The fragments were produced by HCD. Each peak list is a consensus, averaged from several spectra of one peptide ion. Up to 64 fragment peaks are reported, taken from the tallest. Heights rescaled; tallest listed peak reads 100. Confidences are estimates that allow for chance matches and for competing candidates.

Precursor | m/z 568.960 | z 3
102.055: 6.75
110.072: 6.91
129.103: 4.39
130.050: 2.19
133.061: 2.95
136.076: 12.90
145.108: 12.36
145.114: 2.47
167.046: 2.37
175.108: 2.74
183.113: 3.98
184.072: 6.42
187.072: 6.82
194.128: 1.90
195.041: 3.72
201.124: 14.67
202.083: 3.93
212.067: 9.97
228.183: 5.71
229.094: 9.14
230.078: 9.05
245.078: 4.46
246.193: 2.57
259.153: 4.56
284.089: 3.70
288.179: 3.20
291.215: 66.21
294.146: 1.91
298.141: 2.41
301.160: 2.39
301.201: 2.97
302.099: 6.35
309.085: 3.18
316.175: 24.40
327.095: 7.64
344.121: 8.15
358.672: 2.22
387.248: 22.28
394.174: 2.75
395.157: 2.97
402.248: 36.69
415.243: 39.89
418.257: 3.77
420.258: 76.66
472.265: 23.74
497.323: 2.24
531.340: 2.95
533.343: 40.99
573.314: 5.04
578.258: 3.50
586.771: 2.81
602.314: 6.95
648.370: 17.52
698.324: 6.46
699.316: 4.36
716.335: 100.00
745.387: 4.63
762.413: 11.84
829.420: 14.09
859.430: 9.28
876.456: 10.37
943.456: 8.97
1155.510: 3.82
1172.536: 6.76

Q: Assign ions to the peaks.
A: 102.055 (immonium E), 145.108 (whole tag), 187.072 (internal-GE), 202.083 (internal-ND-28), 229.094 (internal-NN), 230.078 (internal-ND), 245.078 (internal-ED), 284.089 (internal-GED-18), 288.179 (a2), 291.215 (y1), 302.099 (internal-GED), 316.175 (b2), 344.121 (internal-NND), 387.248 (a3), 402.248 (y2-18), 415.243 (b3), 420.258 (y2), 472.265 (b4), 533.343 (y3), 648.370 (y4), 698.324 (b6-18), 699.316 (b6-18 iso1), 716.335 (b6), 745.387 (y5-17), 762.413 (y5), 829.420 (b7), 859.430 (y6-17), 876.456 (y6), 943.456 (b8), 1155.510 (b10-17), 1172.536 (b10)

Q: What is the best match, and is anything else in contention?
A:
- (itraq4)-GNVGEDINNDIEK(itraq4), very high